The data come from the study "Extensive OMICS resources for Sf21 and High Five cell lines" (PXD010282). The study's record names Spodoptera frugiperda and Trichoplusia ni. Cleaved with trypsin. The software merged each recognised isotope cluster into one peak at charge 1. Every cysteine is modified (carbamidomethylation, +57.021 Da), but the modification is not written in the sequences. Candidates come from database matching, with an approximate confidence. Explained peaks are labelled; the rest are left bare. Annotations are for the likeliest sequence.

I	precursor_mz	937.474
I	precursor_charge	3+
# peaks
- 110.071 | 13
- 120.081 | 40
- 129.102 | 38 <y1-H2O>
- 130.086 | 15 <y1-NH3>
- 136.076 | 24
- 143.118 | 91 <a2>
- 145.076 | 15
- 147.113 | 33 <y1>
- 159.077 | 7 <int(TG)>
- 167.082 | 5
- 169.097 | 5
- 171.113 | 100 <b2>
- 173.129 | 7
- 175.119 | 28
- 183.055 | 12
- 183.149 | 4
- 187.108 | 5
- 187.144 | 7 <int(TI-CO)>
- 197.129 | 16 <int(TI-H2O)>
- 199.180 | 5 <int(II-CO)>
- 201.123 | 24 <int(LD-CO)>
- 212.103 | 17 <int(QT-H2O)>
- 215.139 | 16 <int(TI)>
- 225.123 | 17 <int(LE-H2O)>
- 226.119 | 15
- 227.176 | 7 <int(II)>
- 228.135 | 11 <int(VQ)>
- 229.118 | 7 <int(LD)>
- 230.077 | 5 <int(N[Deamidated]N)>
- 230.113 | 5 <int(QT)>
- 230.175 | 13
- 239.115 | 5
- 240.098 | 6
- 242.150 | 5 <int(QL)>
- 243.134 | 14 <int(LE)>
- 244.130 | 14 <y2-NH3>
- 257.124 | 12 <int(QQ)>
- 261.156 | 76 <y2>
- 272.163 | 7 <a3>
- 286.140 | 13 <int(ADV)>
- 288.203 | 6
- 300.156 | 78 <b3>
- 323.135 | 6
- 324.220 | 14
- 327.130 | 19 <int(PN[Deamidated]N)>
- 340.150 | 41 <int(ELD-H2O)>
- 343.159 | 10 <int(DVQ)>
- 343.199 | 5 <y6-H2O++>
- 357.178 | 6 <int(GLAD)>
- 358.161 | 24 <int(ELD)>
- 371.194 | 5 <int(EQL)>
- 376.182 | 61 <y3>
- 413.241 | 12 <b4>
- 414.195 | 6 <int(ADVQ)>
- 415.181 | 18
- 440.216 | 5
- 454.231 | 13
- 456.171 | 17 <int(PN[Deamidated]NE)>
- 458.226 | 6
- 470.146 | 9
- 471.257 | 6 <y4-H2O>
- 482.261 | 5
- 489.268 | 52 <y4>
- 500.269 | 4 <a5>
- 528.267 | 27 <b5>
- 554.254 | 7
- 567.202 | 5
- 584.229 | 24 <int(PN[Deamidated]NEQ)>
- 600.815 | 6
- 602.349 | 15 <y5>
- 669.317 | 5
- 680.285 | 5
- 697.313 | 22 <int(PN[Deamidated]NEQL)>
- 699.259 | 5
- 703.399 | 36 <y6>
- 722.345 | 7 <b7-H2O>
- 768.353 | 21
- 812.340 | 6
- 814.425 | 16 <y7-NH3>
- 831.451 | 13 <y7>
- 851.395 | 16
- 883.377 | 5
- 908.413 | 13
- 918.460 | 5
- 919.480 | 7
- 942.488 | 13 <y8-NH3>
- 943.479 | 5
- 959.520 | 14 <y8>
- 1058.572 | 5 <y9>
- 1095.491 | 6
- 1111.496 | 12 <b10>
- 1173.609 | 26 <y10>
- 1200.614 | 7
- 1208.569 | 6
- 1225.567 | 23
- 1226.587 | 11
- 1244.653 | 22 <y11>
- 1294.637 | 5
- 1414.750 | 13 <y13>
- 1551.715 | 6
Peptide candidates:
  GLELDPN[Deamidated]NEQLATGLADVQQTIIDNK (low, 45%)
  GLELDPNN[Deamidated]EQLATGLADVQQTIIDNK (low, 45%)
Too few site-determining ions to place the modification firmly.
Observed mass: 2809.400 Da